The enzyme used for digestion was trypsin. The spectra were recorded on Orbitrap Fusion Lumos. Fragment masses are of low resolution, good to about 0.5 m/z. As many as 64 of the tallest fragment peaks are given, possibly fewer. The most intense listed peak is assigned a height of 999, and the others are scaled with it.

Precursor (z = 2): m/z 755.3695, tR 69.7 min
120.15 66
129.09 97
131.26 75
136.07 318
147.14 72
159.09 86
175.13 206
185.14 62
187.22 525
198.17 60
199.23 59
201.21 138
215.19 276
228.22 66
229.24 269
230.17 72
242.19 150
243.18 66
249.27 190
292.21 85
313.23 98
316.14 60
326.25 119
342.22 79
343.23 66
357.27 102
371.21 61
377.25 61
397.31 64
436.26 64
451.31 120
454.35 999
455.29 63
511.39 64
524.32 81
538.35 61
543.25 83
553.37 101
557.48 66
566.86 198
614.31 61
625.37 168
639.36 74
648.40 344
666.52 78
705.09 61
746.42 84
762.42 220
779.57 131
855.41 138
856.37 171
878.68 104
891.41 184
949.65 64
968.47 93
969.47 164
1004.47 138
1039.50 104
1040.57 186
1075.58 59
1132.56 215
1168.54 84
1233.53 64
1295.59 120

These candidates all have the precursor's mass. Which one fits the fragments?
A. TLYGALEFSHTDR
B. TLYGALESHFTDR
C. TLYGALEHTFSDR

C: TLYGALEHTFSDR.

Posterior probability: 99%
Interpreted peaks:
120.15  immonium F
136.07  immonium Y
175.13  y1+
187.22  a2+
198.17  b2-NH3+
215.19  b2+
377.25  y3+
524.32  y4+
538.35  y9++
566.86  y10++
625.37  y5+
639.36  y11-H2O++
648.40  y11++
705.09  y12++
746.42  prec-H2O++
762.42  y6+
891.41  y7+
968.47  b9-H2O+
1004.47  y8+
1075.58  y9+
1132.56  y10+
1295.59  y11+